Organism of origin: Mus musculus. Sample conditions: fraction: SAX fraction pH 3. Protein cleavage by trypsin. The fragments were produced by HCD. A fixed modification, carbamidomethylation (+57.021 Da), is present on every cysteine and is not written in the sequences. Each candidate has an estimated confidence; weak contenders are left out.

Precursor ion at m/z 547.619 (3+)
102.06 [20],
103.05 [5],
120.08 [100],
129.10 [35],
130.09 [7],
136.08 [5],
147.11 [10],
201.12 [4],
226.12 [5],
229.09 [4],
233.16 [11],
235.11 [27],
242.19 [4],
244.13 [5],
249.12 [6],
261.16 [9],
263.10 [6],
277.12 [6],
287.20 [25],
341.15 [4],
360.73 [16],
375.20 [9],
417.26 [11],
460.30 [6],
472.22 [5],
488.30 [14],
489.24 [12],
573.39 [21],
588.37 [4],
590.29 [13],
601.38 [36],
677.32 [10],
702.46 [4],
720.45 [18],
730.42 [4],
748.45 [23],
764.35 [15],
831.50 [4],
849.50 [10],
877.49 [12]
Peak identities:
* 102.06 = immonium E
* 120.08 = immonium F
* 129.10 = y(1)-H2O
* 130.09 = y(1)-NH3
* 147.11 = y(1)
* 229.09 = int. NN
* 233.16 = a(2)
* 244.13 = y(2)-NH3
* 249.12 = int. FE-CO
* 277.12 = int. FE
* 375.20 = y(3)
* 417.26 = b(3)
* 460.30 = a(4)
* 472.22 = y(4)-NH3
* 488.30 = b(4)
* 489.24 = y(4)
* 573.39 = a(5)
* 590.29 = y(5)
* 601.38 = b(5)
* 677.32 = y(6)
* 720.45 = a(6)
* 748.45 = b(6)
* 764.35 = y(7)
* 849.50 = a(7)
* 877.49 = b(7)
Possible sequences:
  FIRALFESSTNNNK (almost certain, 99%)
Monoisotopic mass: 1639.8318 Da | Matched intensity: 77% | Source protein: Unconventional myosin-VI (Myo6, Q64331) | Protein positions: 616-629 | Protein's organism: Mus musculus